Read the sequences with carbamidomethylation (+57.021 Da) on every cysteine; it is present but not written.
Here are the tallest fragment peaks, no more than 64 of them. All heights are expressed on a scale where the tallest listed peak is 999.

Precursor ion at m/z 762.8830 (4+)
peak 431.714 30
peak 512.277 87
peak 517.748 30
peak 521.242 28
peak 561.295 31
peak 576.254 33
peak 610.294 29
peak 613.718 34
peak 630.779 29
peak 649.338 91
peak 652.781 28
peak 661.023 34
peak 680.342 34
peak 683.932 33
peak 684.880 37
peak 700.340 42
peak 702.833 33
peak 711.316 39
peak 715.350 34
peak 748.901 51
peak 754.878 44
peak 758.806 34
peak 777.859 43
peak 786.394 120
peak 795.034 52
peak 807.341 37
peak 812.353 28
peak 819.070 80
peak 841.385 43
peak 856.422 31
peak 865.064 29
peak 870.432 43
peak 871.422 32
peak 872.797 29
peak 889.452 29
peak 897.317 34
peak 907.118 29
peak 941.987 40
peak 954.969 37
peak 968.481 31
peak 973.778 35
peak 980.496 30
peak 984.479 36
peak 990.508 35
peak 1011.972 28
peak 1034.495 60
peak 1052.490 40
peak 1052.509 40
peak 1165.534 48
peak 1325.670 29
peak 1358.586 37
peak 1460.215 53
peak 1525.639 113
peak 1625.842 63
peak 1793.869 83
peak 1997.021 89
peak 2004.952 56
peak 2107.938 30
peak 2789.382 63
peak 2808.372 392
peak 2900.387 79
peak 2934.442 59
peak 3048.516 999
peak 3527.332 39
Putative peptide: LQAQHQCSVNEKEQLLEVQHHLHDK (confidence 0.90)
Mods: only the fixed ones
Chemical formula: C129H206N42O42S
Calculated mass: 3047.4996 Da
Precursor mass error: +1.1 ppm
Share of listed intensity explained: 46%
Bonds covered: 10 of 24
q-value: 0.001
From protein: Coiled-coil domain-containing protein 136 (Ccdc136, Q3TVA9)
Position in protein: 423-447
Taxon: Mus musculus
Observed mass: 3047.503 Da
Fragment ions: 512.277 (y4) | 649.338 (y5) | 786.394 (y6) | 684.880 (y11(2+)) | 748.901 (y12(2+)) | 1625.842 (y13) | 941.987 (y15(2+)) | 1997.021 (y16) | 1052.490 (b9) | 1793.869 (b15) | 1325.670 (b22(2+)) | 990.508 (y16-NH3(2+)) | 2789.382 (y23-H2O) | 1034.495 (b9-H2O) | 517.748 (b9-H2O(2+)) | 3048.516 (prec)

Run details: Species of origin: Mus musculus. Sample details: material: sperm from caudal epididymis; time: 8 weeks old; multiplexed genotypes: Tmem232 knockout and wild type. Peptides were generated by digestion with trypsin. Instrument of acquisition: timsTOF Pro. Processing: isotope clusters collapsed and converted to charge 1; other peaks left as measured.